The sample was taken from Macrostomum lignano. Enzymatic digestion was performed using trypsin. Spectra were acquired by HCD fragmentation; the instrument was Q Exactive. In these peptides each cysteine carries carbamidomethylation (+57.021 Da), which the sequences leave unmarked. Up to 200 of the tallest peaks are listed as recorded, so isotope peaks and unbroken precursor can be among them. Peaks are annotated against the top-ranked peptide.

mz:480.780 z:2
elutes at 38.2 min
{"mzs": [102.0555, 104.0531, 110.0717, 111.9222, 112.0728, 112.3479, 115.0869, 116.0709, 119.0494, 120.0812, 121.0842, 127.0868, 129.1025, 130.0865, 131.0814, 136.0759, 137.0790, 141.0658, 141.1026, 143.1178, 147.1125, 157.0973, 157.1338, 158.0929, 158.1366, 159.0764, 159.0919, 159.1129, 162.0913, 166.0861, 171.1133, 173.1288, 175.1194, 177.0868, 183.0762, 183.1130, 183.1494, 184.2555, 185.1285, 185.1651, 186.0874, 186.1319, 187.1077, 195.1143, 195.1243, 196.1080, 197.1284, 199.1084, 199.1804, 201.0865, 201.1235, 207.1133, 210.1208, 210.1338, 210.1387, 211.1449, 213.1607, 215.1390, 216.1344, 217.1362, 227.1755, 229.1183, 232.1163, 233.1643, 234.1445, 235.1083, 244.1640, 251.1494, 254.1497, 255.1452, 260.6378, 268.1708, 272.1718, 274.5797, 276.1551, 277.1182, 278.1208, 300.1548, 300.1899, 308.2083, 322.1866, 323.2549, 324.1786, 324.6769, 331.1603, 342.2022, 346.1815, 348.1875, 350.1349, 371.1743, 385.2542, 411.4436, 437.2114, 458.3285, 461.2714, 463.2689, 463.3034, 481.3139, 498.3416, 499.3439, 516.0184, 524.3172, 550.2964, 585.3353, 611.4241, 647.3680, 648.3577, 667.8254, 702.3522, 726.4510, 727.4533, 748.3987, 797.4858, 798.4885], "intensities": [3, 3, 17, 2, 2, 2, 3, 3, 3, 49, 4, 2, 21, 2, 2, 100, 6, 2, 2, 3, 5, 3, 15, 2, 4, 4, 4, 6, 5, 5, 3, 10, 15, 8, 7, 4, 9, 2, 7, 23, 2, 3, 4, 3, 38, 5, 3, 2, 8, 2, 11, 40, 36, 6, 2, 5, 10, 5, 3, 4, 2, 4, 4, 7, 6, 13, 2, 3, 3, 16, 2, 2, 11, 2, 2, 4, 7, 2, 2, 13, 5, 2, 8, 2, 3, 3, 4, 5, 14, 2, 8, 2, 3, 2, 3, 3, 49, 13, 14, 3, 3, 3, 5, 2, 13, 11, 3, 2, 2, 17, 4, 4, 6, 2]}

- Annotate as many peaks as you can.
  136.0759 imm Y, 137.0790 imm Y iso1, 158.0929 y1-NH3, 175.1194 y1, 207.1133 a2, 235.1083 b2, 255.1452 y2-NH3, 272.1718 y2, 300.1548 ADL internal, 342.2022 DLI internal, 350.1349 b3, 385.2542 y3, 498.3416 y4, 499.3439 y4 iso1, 611.4241 y5, 726.4510 y6, 727.4533 y6 iso1, 797.4858 y7, 798.4885 y7 iso1

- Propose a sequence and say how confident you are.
  YADLILPR
Estimated confidence: secure
Other possibilities: -